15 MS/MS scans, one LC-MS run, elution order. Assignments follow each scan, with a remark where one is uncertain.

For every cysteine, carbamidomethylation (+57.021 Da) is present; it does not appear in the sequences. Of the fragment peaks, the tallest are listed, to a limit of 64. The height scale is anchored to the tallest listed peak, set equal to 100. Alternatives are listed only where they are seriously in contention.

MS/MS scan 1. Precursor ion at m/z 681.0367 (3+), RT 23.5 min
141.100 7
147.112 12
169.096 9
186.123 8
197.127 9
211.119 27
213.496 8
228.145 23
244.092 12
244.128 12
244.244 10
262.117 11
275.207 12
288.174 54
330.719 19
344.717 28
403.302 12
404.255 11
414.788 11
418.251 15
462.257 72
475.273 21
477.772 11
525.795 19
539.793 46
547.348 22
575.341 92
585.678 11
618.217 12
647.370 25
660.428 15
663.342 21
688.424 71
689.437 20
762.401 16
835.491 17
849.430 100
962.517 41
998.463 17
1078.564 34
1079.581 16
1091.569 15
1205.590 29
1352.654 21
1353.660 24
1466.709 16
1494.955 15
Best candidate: ARPHLIFNELSDEDKKK via the M+1 peak (0.99)
Formula: C90H146N26O28
Calculated monoisotopic mass: 2039.0800 Da
Observed mass: 2040.088 Da (M+1 peak)
Stretches of unproven order: A1-R2, P3-H4, E13-D14
Fragment assignments:
147.112 y(1)
275.207 y(2)
403.302 y(3)
647.370 y(5)
762.401 y(6)
849.430 y(7)
962.517 y(8)
1091.569 y(9)
1205.590 y(10)
1352.654 y(11)
228.145 b(2)
462.257 b(4)
575.341 b(5)
288.174 b(5)++
688.424 b(6)
344.717 b(6)++
835.491 b(7)
418.251 b(7)++
475.273 b(8)++
1078.564 b(9)
539.793 b(9)++
211.119 b(2)-NH3
547.348 a(5)
660.428 a(6)
244.092 NE internal
244.128 DK internal
262.117 FN internal
1353.660 y(11) isotope

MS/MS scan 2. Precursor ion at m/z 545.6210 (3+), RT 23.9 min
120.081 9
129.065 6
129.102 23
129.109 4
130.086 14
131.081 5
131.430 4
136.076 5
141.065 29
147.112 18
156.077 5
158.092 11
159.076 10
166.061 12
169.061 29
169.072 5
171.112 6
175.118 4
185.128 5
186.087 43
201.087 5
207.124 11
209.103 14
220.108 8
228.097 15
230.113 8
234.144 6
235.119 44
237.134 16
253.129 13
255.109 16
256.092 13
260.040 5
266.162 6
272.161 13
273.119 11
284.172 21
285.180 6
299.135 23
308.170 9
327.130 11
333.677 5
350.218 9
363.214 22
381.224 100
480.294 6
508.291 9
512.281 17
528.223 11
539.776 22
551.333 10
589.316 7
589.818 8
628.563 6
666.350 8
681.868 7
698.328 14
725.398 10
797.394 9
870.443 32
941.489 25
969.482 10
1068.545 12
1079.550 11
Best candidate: ANSAIVHAGFDAVPHK via the M+1 peak (0.99)
Formula: C73H112N22O21
Calculated monoisotopic mass: 1632.8372 Da
Observed mass: 1633.841 Da (M+1 peak)
Stretches of unproven order: A1-N2, A4-I5, G9-F10
Fragment assignments:
147.112 y(1)
284.172 y(2)
381.224 y(3)
480.294 y(4)
551.333 y(5)
666.350 y(6)
333.677 y(6)++
870.443 y(8)
941.489 y(9)
539.776 y(10)++
589.316 y(11)++
186.087 b(2)
273.119 b(3)
129.102 y(1)-H2O
130.086 y(1)-NH3
266.162 y(2)-H2O
363.214 y(3)-H2O
169.061 b(2)-NH3
255.109 b(3)-H2O
256.092 b(3)-NH3
327.130 b(4)-NH3
158.092 a(2)
129.065 AG internal
131.081 SA-CO internal
141.065 SA-H2O internal
159.076 SA internal
171.112 AV internal
185.128 AI internal
207.124 PH-CO internal
209.103 HA internal
235.119 PH internal
237.134 VH internal
272.161 SAI internal
308.170 VHA internal
350.218 IVH internal
120.081 imm(F)
589.818 y(11)++ isotope

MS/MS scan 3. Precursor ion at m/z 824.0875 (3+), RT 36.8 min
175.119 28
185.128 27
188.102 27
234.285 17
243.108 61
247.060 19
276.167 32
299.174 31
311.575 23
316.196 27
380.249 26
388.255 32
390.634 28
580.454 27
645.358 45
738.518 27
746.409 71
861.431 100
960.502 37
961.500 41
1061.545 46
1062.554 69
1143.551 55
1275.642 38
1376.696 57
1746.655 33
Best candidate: AINQESLSLHTDVTVDTGAEGLAK via the M+1 peak (0.85)
Formula: C104H173N29O40
Calculated monoisotopic mass: 2468.2395 Da
Observed mass: 2469.241 Da (M+1 peak)
Stretches of unproven order: A1-I2, Q4-H10, D12-V13, G18-E20, G21-K24
Fragment assignments:
388.255 y(4)
645.358 y(7)
746.409 y(8)
861.431 y(9)
960.502 y(10)
1061.545 y(11)
1275.642 y(13)
1376.696 y(14)
185.128 b(2)
299.174 b(3)
243.108 NQ internal
961.500 y(10) isotope
1062.554 y(11) isotope

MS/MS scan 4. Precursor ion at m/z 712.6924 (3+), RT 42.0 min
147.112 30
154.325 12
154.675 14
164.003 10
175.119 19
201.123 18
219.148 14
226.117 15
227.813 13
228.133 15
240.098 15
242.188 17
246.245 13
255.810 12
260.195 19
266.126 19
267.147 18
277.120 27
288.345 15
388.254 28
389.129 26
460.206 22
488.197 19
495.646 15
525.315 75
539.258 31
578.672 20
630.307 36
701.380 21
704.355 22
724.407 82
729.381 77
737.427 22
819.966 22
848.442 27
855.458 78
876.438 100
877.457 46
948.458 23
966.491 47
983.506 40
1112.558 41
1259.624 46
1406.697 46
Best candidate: KLSGEDVFFEQMAQHQLK via the M+1 peak (0.99)
Formula: C95H147N25O29S
Calculated monoisotopic mass: 2134.0517 Da
Observed mass: 2135.055 Da (M+1 peak)
Stretches of unproven order: K1-L2, S3-D6, A13-Q14
Fragment assignments:
147.112 y(1)
260.195 y(2)
388.254 y(3)
525.315 y(4)
724.407 y(6)
855.458 y(7)
983.506 y(8)
1112.558 y(9)
1259.624 y(10)
1406.697 y(11)
242.188 b(2)
630.307 b(6)
729.381 b(7)
876.438 b(8)
966.491 y(8)-NH3
701.380 a(7)
201.123 LS internal
266.126 QH internal
277.120 FE internal
389.129 SGED internal

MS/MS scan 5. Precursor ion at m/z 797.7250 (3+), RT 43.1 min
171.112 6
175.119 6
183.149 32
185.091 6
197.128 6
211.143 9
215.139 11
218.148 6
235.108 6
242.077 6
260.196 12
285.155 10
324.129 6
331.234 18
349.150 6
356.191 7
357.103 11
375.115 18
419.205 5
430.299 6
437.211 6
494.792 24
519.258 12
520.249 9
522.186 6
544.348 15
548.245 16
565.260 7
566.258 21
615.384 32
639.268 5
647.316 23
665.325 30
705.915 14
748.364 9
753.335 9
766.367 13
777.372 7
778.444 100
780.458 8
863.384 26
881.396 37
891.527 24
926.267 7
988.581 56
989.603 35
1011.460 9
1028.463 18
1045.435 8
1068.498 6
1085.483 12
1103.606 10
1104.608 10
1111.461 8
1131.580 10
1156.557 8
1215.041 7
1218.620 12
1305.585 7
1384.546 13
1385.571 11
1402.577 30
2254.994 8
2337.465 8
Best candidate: ELGHEVTDFGSDDPIYANVAIK via the M+1 peak (0.99)
Formula: C106H160N26O37
Calculated monoisotopic mass: 2389.1438 Da
Observed mass: 2390.153 Da (M+1 peak)
Stretches of unproven order: E1-H4, I21-K22
Fragment assignments:
260.196 y(2)
331.234 y(3)
430.299 y(4)
544.348 y(5)
615.384 y(6)
778.444 y(7)
891.527 y(8)
988.581 y(9)
494.792 y(9)++
1103.606 y(10)
1218.620 y(11)
437.211 b(4)
566.258 b(5)
665.325 b(6)
766.367 b(7)
881.396 b(8)
1028.463 b(9)
1085.483 b(10)
1402.577 b(13)
419.205 b(4)-H2O
548.245 b(5)-H2O
647.316 b(6)-H2O
748.364 b(7)-H2O
863.384 b(8)-H2O
1384.546 b(13)-H2O
215.139 a(2)
171.112 LG internal
183.149 PI-CO internal
211.143 PI internal
235.108 YA internal
285.155 ANV internal
324.129 GHE internal
349.150 YAN internal
356.191 ANVA internal
375.115 GSDD internal
1104.608 y(10) isotope

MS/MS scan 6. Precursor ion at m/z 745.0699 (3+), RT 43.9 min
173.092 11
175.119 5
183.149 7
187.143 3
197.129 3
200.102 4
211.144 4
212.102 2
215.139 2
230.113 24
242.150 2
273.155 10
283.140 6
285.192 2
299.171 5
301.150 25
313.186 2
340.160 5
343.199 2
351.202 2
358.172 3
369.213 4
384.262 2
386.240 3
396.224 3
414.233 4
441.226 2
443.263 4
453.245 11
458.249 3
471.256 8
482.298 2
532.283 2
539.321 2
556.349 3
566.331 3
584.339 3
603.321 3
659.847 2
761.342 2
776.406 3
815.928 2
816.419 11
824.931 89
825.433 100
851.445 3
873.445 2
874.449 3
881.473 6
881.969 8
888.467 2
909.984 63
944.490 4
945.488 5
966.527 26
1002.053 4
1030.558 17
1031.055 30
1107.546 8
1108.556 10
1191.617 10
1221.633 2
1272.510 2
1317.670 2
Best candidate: TAGAIGIPGFRPSGVFTAGTAQR via the M+1 peak (0.99)
Formula: C99H158N30O29
Calculated monoisotopic mass: 2231.1811 Da
Observed mass: 2232.188 Da (M+1 peak)
Stretches of unproven order: T1-A2, G9-R11, P12-V15, F16-T17, G19-Q22
Fragment assignments:
175.119 y(1)
532.283 y(5)
603.321 y(6)
851.445 y(8)
1191.617 y(12)
776.406 y(15)++
824.931 y(16)++
881.473 y(17)++
909.984 y(18)++
966.527 y(19)++
1002.053 y(20)++
1030.558 y(21)++
173.092 b(2)
230.113 b(3)
301.150 b(4)
414.233 b(5)
471.256 b(6)
584.339 b(7)
815.928 y(16)-H2O++
816.419 y(16)-NH3++
212.102 b(3)-H2O
283.140 b(4)-H2O
396.224 b(5)-H2O
453.245 b(6)-H2O
566.331 b(7)-H2O
273.155 a(4)
386.240 a(5)
443.263 a(6)
556.349 a(7)
183.149 IP-CO internal
200.102 AQ internal
211.144 IP internal
242.150 GAI internal
299.171 GAIG internal
313.186 AGAI internal
358.172 GTAQ internal
458.249 PGFR internal
825.433 y(16)++ isotope
881.969 y(17)++ isotope
1031.055 y(21)++ isotope

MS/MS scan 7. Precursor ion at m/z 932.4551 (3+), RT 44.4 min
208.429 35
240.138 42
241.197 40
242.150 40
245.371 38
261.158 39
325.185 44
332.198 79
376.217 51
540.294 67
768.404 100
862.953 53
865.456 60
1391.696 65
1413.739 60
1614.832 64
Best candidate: LFAAHLDPQALEFM(ox)EKDVTMDTQK via the M+1 peak (0.50); else LFAAHLDPQALEFMEKDVTM(ox)DTQK via the M+1 peak (0.35)
The doubt is over which residue is modified.
Observed mass: 2794.343 Da (M+1 peak)
Fragment assignments for the leading candidate:
376.217 y(3)
261.158 b(2)
332.198 b(3)
540.294 b(5)
768.404 b(7)
865.456 b(8)

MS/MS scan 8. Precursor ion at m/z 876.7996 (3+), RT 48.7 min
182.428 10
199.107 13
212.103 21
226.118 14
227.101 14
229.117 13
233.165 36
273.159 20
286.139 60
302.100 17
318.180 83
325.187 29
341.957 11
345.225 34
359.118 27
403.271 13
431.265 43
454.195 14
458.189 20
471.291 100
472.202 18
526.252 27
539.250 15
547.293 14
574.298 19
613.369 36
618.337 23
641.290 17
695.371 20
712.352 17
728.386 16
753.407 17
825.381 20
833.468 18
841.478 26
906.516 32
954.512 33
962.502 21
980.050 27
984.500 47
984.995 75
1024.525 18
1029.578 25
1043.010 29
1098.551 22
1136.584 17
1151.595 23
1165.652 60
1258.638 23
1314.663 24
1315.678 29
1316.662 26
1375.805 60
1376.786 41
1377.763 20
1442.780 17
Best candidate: IGDADVVM(ox)IANHPLPGAVIDAAPNLK via the M+1 peak (0.60); else IGDADVVM(ox)IAN(deam)HPLPGAVIDAAPNLK (0.25); else IGDADVVMIANH(ox)PLPGAVIDAAPNLK via the M+1 peak (0.05)
Observed mass: 2627.377 Da (M+1 peak)
Fragment assignments for the leading candidate:
471.291 y(4)
613.369 y(6)
728.386 y(7)
841.478 y(8)
1165.652 y(12)
1375.805 y(14)
286.139 b(3)
472.202 b(5)
454.195 b(5)-H2O
226.118 PGA internal
302.100 DAD internal
325.187 PNL internal
359.118 GDAD internal

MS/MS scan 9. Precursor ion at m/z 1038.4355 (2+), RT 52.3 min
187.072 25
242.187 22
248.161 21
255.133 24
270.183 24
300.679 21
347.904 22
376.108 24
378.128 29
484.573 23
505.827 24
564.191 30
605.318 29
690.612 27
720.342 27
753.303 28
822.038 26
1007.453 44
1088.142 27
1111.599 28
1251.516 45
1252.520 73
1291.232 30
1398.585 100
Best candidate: DAFDDLFDESEADDELTK via the M+1 peak (0.90)
Formula: C88H127N19O39
Calculated monoisotopic mass: 2073.8539 Da
Observed mass: 2074.856 Da (M+1 peak)
Stretches of unproven order: D1-A2, F3-D5, D8-E9, S10-A12, D14-L16, T17-K18
Fragment assignments:
248.161 y(2)
605.318 y(5)
720.342 y(6)
1007.453 y(9)
1251.516 y(11)
1398.585 y(12)
187.072 b(2)
564.191 b(5)
378.128 FDD internal
1252.520 y(11) isotope

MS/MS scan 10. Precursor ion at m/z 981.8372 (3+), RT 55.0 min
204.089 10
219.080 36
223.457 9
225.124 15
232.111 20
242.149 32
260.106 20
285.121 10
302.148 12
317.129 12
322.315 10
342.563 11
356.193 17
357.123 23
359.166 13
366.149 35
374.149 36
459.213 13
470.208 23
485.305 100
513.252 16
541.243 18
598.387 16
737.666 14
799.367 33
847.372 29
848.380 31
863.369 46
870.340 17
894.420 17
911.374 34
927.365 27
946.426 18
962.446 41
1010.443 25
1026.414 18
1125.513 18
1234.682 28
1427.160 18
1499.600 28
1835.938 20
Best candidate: M(ox)AFGIDELTLSSNAEIGDVHEVIPIQK via the M+1 peak (0.60)
Observed mass: 2942.490 Da (M+1 peak)
Fragment assignments:
485.305 y(4)
598.387 y(5)
1234.682 y(11)
1835.938 y(17)
219.080 b(2)
366.149 b(3)
302.148 b(3)-CH4SO

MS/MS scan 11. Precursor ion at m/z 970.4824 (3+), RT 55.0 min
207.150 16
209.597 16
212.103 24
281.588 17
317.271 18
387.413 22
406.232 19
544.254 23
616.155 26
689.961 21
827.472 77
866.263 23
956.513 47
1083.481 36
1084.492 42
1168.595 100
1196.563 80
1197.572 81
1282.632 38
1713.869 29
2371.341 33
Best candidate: GGHPFLGCWALPGGFANPDEPLAQTAAR via the M+2 peak (0.60)
Observed mass: 2908.425 Da (M+2 peak)
Fragment assignments:
827.472 y(8)
956.513 y(9)
1168.595 y(11)
1282.632 y(12)
1083.481 b(10)
1196.563 b(11)
212.103 NP internal
544.254 PGGFAN internal
1084.492 b(10) isotope
1197.572 b(11) isotope

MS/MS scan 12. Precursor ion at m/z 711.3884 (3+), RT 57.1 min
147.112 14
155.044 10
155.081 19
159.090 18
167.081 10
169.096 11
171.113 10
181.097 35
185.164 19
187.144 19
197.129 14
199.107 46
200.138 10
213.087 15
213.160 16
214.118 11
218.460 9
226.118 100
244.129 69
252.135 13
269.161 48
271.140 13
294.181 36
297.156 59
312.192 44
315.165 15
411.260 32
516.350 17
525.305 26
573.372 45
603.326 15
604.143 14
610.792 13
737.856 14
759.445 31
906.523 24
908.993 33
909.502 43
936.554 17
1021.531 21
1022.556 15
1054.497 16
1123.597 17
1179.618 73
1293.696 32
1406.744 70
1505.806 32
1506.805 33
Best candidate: AATAPTLVNLGTDFWGQIKK via the M+1 peak (0.98)
Formula: C98H155N25O28
Calculated monoisotopic mass: 2130.1473 Da
Observed mass: 2131.143 Da (M+1 peak)
Stretches of unproven order: A1-T3, P5-L7, N9-L10, G11-T12, Q17-K19
Fragment assignments:
147.112 y(1)
516.350 y(4)
573.372 y(5)
759.445 y(6)
906.523 y(7)
1021.531 y(8)
1179.618 y(10)
1406.744 y(12)
1505.806 y(13)
908.993 y(16)++
244.129 b(3)
315.165 b(4)
226.118 b(3)-H2O
297.156 b(4)-H2O
169.096 AP internal
171.113 LG internal
181.097 PT-H2O internal
185.164 LV-CO internal
199.107 PT internal
213.160 LV internal
214.118 VN internal
294.181 PTL-H2O internal
312.192 PTL internal
411.260 PTLV internal
525.305 PTLVN internal
159.090 imm(W)
909.502 y(16)++ isotope
1506.805 y(13) isotope

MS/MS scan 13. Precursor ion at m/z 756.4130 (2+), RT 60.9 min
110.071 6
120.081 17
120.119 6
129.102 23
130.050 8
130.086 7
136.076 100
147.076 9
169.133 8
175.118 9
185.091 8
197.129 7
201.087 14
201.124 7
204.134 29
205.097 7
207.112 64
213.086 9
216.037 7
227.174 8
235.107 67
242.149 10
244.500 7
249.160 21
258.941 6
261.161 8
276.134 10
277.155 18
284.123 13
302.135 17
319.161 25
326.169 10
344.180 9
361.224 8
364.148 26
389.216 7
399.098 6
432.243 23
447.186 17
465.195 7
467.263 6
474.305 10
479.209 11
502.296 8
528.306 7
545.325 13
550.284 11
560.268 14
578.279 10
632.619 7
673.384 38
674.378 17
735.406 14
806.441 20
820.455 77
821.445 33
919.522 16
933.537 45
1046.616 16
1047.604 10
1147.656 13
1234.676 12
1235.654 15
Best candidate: YLSDLLAYVAVGAR via the M+1 peak (0.80)
Observed mass: 1510.811 Da (M+1 peak)
Fragment assignments:
175.118 y(1)
735.406 y(7)
806.441 y(8)
919.522 y(9)
1147.656 y(11)
1234.676 y(12)
674.378 y(13)++
277.155 b(2)
479.209 b(4)
249.160 a(2)
136.076 imm(Y)

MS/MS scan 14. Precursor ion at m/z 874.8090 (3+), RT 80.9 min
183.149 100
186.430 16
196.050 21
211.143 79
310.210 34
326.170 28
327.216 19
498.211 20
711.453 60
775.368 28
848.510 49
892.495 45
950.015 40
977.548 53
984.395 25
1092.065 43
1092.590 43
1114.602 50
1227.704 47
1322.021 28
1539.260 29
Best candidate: LDPIVWDVLEDVIHEHPVLLNR via the M+1 peak (0.90)
Formula: C121H189N31O34
Calculated monoisotopic mass: 2620.4013 Da
Observed mass: 2621.405 Da (M+1 peak)
Stretches of unproven order: L1-P3, V5-V12, P17-R22
Fragment assignments:
711.453 y(6)
848.510 y(7)
977.548 y(8)
1114.602 y(9)
1227.704 y(10)
1092.065 y(18)++
326.170 b(3)
310.210 PIV internal

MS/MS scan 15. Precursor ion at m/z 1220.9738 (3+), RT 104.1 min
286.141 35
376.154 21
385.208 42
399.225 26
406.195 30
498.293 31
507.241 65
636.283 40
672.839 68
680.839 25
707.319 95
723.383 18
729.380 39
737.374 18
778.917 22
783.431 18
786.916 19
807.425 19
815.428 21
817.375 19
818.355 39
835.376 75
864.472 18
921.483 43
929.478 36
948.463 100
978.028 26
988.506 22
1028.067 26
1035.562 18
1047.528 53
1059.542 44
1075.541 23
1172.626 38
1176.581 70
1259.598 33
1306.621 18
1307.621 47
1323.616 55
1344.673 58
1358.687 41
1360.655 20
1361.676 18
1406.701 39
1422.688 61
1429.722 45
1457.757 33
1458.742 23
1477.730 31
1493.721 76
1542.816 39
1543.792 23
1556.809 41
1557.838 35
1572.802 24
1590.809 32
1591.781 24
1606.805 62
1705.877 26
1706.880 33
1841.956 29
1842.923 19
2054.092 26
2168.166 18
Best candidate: LGANHPMGPLALGDLVGLDIVLAVM(ox)EVLQAETGSDK via the M+1 peak (0.99)
Formula: C160H267N41O52S2
Calculated monoisotopic mass: 3658.8950 Da
Observed mass: 3659.900 Da (M+1 peak)
Stretches of unproven order: L1-L10, G13-D14, L18-D19, G33-K36
Fragment assignments:
406.195 y(4)
507.241 y(5)
636.283 y(6)
707.319 y(7)
835.376 y(8)
948.463 y(9)
1047.528 y(10)
1176.581 y(11)
1323.616 y(12)
1422.688 y(13)
1493.721 y(14)
1606.805 y(15)
1705.877 y(16)
988.506 b(10)
1059.542 b(11)
1172.626 b(12)
1344.673 b(14)
672.839 b(14)++
1457.757 b(15)
729.380 b(15)++
1556.809 b(16)
778.917 b(16)++
807.425 b(17)++
1841.956 b(19)
921.483 b(19)++
978.028 b(20)++
2054.092 b(21)
817.375 y(8)-H2O
818.355 y(8)-NH3
1358.687 y(13)-CH4SO
1429.722 y(14)-CH4SO
286.141 LGD internal
376.154 VM(ox)E internal
385.208 GDLV internal
399.225 LGDL internal
1706.880 y(16) isotope

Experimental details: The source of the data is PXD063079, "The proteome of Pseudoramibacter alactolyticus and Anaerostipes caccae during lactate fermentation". Species listed for the study: Anaerostipes caccae and Pseudoramibacter alactolyticus. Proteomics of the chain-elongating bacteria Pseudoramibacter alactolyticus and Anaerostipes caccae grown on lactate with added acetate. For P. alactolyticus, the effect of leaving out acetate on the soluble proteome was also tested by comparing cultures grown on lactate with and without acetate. Sample details: material: cells; time: mid-exponential phase. Digestion: trypsin. Acquisition: HCD on Q Exactive.